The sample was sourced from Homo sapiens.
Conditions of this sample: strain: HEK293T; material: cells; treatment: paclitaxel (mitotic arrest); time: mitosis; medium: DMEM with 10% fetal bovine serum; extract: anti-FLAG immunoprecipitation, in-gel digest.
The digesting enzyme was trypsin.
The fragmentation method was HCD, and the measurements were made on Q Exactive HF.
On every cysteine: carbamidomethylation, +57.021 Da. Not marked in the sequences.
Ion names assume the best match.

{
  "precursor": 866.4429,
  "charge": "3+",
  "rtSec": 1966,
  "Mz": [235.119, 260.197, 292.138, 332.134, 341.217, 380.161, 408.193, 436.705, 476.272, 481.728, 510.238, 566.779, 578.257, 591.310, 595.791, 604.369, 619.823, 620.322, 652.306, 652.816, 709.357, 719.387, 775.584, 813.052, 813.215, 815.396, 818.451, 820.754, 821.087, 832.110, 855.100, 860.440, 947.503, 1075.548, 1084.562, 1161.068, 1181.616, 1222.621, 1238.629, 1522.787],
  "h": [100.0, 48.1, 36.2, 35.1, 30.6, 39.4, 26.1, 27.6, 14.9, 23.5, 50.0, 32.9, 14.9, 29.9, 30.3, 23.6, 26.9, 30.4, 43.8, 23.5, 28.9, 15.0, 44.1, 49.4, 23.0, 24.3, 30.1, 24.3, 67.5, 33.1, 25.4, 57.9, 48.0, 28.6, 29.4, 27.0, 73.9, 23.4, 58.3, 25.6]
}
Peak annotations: -
Top hit: none found